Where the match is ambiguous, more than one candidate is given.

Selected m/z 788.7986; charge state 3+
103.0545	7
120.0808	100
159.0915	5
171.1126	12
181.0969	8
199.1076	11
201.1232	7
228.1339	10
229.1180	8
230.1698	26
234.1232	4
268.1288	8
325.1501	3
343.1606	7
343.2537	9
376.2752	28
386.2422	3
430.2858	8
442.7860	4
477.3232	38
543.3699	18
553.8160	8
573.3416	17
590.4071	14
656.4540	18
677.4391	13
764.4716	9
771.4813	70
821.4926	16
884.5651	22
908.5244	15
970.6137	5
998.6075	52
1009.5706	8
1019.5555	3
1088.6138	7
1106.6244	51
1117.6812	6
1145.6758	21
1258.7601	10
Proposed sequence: [TMT6plex]-ISLLDLNFLPTSGSSLTK[TMT6plex]
Match confidence: almost certain, 99%
Mass error: +0.9 ppm
Matched intensity: 92%
Bonds covered: 17 of 17
Protein: 26S proteasome non-ATPase regulatory subunit 8 (PSMD8, I3J8C4)
Position in protein: 36-53
Measured neutral mass: 2363.374 Da
Order not fixed by the main ion series: none
Ion assignments:
y1	376.2752
y2	477.3232
y3	590.4071
y4	677.4391
y5	764.4716
y6	821.4926
y7	908.5244
y8	1009.5706
y9	1106.6244
y9^2	553.8160
b1	343.2537
b2	430.2858
b3	543.3699
b4	656.4540
b5	771.4813
b6	884.5651
b7	998.6075
b8	1145.6758
b9	1258.7601
y9-H2O	1088.6138
a7	970.6137
a8	1117.6812
internal PT-CO	171.1126
internal PT-H2O	181.0969
internal PT	199.1076
internal SL	201.1232
internal LN	228.1339
internal LD	229.1180
internal DLN	343.1606
imm(F)	120.0808
whole tag	230.1698

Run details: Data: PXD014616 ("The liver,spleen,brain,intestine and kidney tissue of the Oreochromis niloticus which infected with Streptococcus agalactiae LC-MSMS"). Organism: Oreochromis niloticus niloticus. Sample details: fraction: 10. The protease used was trypsin. Fragmentation by HCD; spectra measured on Q Exactive.